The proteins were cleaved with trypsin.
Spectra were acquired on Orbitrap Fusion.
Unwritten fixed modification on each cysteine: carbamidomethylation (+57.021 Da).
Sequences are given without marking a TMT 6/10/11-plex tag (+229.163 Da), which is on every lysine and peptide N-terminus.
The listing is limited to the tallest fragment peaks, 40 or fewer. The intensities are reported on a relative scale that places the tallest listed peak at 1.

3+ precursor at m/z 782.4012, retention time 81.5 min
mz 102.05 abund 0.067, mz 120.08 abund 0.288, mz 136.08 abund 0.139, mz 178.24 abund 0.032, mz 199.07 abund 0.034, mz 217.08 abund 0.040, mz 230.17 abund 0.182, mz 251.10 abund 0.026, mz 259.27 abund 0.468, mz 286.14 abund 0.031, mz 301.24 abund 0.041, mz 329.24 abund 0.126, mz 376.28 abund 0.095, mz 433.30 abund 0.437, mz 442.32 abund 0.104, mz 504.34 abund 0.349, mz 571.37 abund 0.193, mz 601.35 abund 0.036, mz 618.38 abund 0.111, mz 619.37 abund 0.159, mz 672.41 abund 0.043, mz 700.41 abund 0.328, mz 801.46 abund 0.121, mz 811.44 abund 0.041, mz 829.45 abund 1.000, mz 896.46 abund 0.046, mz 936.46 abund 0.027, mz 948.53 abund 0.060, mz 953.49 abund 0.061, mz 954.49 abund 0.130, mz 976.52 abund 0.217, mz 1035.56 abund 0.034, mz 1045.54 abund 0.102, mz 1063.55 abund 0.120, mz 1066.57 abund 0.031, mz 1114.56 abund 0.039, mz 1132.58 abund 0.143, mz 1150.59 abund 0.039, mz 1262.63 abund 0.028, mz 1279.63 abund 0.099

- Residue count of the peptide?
  17 amino acid residues.

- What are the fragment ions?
  - b5, 829.45
- y2, 433.30
- y3, 504.34
- b4, 700.41
- Imm-F, 120.08
- b6, 976.52
- b3, 571.37
- whole tag, 230.17
- b8-H2O, 1132.58
- Imm-Y, 136.08
- b1, 329.24
- a5, 801.46
- b7, 1063.55
- y4, 618.38
- b2, 442.32
- b7-H2O, 1045.54
- b9, 1279.63
- y1, 376.28
- Imm-E, 102.05
- y7, 953.49
- a6, 948.53
- a4, 672.41
- a1, 301.24
- b5-H2O, 811.44
- int SE, 217.08
- b8, 1150.59
- y4-NH3, 601.35
- a7, 1035.56
- int SE-H2O, 199.07
- int LGD, 286.14
- y8, 1066.57
- y7-NH3, 936.46

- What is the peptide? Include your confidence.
  VLEEEFSSELGDYNAGK (0.99)

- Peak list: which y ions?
  y1, y2, y3, y4, y7 and y8.

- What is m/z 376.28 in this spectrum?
  m/z 376.28 is due to y1, that is, the last residue (K), charge 1+.

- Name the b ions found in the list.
  b1, b2, b3, b4, b5, b6, b7, b8 and b9.